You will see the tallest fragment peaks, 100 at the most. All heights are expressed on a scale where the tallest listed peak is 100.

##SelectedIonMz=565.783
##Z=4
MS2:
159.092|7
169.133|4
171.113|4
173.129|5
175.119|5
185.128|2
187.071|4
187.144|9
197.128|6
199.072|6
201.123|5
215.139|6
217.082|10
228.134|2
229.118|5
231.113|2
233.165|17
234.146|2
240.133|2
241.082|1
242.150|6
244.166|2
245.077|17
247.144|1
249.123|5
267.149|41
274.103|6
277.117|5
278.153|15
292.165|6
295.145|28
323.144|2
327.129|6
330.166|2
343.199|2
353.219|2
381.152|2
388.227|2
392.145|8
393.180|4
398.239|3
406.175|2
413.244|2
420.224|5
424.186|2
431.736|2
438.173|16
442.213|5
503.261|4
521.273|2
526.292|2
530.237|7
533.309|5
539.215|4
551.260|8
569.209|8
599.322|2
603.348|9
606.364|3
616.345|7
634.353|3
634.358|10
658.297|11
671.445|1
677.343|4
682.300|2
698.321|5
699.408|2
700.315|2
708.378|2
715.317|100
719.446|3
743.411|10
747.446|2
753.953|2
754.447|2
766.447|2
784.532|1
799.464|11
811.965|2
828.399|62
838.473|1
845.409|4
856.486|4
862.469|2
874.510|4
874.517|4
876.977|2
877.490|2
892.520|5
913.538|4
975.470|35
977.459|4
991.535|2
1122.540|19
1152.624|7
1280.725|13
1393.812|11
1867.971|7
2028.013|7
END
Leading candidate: YKQLTLDEFFFIGGAHDMK, very strong
Formula: C106H154N24O29S | Calculated monoisotopic mass: 2259.1034 Da | Protein match: Neurexin-4 (NEMVEDRAFT_v1g240263, A7RRW5) | Organism: Nematostella vectensis | Neutral mass: 2259.103 Da | Order taken from the database: Y1-K2, E8-F9, G14-A15, M18-K19
Matched peaks:
171.11: internal IG
187.14: internal LT-CO
197.13: internal LT-H2O
201.12: internal LD-CO
215.14: internal LT
217.08: internal DE-CO
228.13: internal IGG
229.12: internal LD
242.15: internal QL
245.08: internal DE
249.12: internal EF-CO
267.15: internal FF-CO
277.12: internal EF
278.15: y2
292.17: b2
295.15: internal FF
323.14: internal GGAH
330.17: internal TLD
343.20: internal QLT
381.15: internal GAHD
392.15: internal DEF
393.18: y3
406.18: internal EFF-H2O
420.22: b3
424.19: internal EFF
431.74: b7 2+
442.21: internal FFF
530.24: y4
533.31: b4
539.22: internal DEFF
606.36: a5
616.35: b5-H2O
634.36: b5
658.30: y6
715.32: y7
719.45: a6
747.45: b6
828.40: y8
862.47: b7
975.47: y9
1122.54: y10

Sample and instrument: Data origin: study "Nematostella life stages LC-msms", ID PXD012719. The analysed material came from Nematostella vectensis. Protein digestion was performed with trypsin. Acquisition was done on Q Exactive. Where isotope peaks gave a fragment's charge, it was converted to its singly charged m/z.